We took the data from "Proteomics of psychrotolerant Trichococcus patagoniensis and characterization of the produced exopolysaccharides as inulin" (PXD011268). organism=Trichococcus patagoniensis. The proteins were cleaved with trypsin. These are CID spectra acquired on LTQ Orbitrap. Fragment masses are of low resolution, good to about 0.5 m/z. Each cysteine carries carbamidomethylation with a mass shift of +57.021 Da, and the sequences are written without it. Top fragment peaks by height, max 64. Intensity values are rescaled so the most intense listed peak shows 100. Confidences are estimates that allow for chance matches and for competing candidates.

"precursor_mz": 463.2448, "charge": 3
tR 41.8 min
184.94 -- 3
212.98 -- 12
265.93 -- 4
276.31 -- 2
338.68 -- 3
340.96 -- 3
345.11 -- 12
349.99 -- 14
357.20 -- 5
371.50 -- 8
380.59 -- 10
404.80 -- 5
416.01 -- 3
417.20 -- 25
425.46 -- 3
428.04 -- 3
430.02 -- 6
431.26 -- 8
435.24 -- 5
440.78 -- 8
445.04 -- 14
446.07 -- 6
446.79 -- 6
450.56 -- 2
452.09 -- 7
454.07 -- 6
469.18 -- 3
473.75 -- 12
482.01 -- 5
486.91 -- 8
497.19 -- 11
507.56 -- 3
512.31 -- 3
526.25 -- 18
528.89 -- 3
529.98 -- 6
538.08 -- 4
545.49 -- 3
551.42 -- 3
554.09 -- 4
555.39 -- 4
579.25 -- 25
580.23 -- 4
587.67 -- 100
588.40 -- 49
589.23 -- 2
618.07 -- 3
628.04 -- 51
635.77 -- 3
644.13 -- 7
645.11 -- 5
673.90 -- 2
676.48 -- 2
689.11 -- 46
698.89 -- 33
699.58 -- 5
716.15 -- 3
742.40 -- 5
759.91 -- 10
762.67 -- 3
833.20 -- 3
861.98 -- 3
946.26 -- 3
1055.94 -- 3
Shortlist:
1. VLIGGGMAYTFMK, probability 99%
Modifications: none
Chemical formula: C64H102N14O16S2
Calculated mass: 1386.7040 Da
Explained intensity: 39%
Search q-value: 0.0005
Source protein: Phosphoglycerate kinase (pgk, A0A2T5IN96)
Protein positions: 220-232
Peaks accounted for:
184.94  a2
212.98  b2
345.11  y5++
349.99  b8++
380.59  y6++
497.19  b6
526.25  y4
579.25  y11-H2O++
588.40  y11++
628.04  b7
689.11  y5